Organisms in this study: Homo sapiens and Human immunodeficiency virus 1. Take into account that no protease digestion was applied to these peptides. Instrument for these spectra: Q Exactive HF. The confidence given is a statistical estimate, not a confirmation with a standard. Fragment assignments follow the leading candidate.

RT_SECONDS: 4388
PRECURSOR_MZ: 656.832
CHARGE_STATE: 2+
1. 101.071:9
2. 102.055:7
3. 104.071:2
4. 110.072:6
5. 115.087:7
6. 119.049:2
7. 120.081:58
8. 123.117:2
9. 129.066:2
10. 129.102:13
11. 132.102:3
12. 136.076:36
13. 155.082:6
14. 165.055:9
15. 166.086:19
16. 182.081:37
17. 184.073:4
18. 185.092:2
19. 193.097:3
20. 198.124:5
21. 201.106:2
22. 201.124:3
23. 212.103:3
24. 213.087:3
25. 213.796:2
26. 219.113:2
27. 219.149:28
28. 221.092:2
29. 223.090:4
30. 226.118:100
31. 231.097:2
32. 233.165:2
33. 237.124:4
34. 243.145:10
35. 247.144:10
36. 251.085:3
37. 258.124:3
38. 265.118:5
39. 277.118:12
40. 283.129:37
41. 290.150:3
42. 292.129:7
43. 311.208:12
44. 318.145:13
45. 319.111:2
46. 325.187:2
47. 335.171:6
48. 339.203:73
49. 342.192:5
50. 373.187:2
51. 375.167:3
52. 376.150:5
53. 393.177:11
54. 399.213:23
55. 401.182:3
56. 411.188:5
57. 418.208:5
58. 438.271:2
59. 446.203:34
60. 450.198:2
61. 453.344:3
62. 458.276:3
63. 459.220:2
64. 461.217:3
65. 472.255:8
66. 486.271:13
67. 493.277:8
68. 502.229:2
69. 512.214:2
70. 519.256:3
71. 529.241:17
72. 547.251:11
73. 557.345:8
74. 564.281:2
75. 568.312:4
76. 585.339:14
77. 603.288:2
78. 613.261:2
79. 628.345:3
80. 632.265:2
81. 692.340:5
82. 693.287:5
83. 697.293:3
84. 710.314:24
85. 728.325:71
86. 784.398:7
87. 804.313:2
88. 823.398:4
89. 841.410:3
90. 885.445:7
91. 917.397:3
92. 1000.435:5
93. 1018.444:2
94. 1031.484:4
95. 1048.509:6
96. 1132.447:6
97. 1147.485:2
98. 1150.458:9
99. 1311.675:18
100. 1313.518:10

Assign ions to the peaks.
182.081  y1
283.129  y2
411.188  y3
728.325  y6
841.410  y7
247.144  b2
472.255  b4
585.339  b5
265.118  y2-H2O
393.177  y3-H2O
613.261  y5-H2O
710.314  y6-H2O
823.398  y7-H2O
1048.509  y9-H2O
568.312  b5-NH3
885.445  b8-NH3
219.149  a2
557.345  a5
318.145  internal-PGY
325.187  internal-VPQ
339.203  internal-PQI
438.271  internal-VPQI
446.203  internal-PGYQ
450.198  internal-GYQT
493.277  internal-PQIPG
547.251  internal-PGYQT
101.071  imm Q
120.081  imm F
136.076  imm Y

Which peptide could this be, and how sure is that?
FVPQIPGYQTY, near certain, 99%